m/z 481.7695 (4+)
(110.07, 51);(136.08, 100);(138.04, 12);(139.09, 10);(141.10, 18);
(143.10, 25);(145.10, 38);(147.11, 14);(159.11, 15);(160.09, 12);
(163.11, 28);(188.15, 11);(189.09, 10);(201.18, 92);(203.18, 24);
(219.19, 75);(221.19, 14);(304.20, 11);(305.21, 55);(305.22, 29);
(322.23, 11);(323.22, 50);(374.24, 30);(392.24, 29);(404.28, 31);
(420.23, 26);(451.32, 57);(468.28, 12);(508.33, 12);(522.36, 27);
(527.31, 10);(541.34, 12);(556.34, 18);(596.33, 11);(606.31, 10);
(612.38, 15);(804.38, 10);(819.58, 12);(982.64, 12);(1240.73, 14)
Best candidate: [+304.2054]-SYEEEYVLK[+304.2054]R (99%)
PTMs: an iTRAQ 8-plex tag on the N-terminus and an iTRAQ 8-plex tag on K9
Calculated monoisotopic mass: 1923.0563 Da
Precursor error: -3.8 ppm
Matched intensity: 21%
Bonds covered: 5 of 9
Residues the ladder does not order: Y2-E3, V7-R10
Interpreted peaks:
- 819.58: y4
- 982.64: y5
- 556.34: y6^2+
- 1240.73: y7
- 392.24: b1
- 527.31: a2
- 136.08: Imm-Y
- 305.22: whole tag

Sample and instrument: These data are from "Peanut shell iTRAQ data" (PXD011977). Source organism: Arachis hypogaea. Digest: trypsin. The spectra were recorded on TripleTOF 5600.